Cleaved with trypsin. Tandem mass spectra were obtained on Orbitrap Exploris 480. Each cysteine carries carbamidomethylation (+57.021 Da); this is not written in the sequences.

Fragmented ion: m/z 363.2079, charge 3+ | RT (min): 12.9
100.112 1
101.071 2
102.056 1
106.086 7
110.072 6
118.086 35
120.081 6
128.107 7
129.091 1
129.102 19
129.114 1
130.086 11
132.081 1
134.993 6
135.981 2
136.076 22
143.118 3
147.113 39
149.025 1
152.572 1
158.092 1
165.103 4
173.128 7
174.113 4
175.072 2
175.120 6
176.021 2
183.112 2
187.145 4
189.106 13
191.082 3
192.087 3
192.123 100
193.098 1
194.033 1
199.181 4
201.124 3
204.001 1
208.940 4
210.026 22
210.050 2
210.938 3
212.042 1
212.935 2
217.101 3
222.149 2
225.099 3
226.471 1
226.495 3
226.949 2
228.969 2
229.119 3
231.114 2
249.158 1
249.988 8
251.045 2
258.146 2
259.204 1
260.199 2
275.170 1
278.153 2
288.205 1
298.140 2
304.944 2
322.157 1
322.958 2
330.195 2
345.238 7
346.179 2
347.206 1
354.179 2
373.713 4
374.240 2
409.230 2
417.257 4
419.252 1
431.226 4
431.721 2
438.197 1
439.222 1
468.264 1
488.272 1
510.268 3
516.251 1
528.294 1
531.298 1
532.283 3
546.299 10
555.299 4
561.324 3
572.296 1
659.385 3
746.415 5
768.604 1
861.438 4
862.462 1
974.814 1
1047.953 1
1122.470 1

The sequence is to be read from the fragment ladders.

The precursor appears at m/z 363.2079 with charge 3+; its neutral mass is 1086.602 Da.

y series, read from the C-terminus, starting from water plus a proton (19.018):
y1 147.113: +128.095 = K
y3 417.257: +270.144 = tentatively N + R, order unknown
y4 546.299: +129.042 = E
y5 659.385: +113.086 = L/I
y6 746.415: +87.030 = S
y7 861.438: +115.023 = D
From the final y ion to the whole peptide (MH+): 226.17 = perhaps L/I + L/I

From these steps alone: <226.17>DSLE<270.144>K. Any L could be I.

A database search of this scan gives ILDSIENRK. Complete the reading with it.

226.17: IL, 226.168 by calculation
270.144: NR, 270.144 by calculation
The peptide's calculated mass is 1086.603 Da.

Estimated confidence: firm, 99%
Assigned peaks: 102.056 (E immonium), 129.102 (y1-H2O), 129.114 (R immonium), 130.086 (y1-NH3), 147.113 (y1), 199.181 (a2), 330.195 (y5^2+), 373.713 (y6^2+), 417.257 (y3), 431.226 (y7^2+), 528.294 (y4-H2O), 546.299 (y4), 659.385 (y5), 746.415 (y6), 861.438 (y7)